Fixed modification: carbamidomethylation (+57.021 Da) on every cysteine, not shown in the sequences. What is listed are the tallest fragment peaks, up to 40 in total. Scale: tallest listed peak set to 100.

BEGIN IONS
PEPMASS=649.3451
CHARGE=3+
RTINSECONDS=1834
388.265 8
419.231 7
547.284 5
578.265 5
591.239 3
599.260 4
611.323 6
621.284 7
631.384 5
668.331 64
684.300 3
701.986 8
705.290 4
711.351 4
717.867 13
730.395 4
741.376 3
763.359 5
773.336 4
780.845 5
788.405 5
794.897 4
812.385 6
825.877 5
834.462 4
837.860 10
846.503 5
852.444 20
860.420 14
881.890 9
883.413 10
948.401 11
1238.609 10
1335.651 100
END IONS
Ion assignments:
388.265 y4
631.384 y6
1238.609 y11
1335.651 y12
668.331 y12++
717.867 y13++
Best hit: IIADVVPSEEFDKN(+0.98)AGIK (prob. 0.85); alternatively something unlisted (prob. 0.15)
Explained intensity: 53%; Bond coverage: 5 of 17; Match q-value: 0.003; Neutral mass: 1945.013 Da

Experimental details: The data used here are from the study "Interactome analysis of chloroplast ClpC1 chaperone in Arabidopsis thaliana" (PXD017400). Source species: Arabidopsis thaliana. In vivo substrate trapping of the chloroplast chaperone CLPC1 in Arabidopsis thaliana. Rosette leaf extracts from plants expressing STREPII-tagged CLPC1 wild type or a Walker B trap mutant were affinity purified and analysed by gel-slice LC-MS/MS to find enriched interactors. Sample conditions: material: rosette leaf, StrepTactin affinity eluate. The protease used was trypsin. Data acquired on Q Exactive.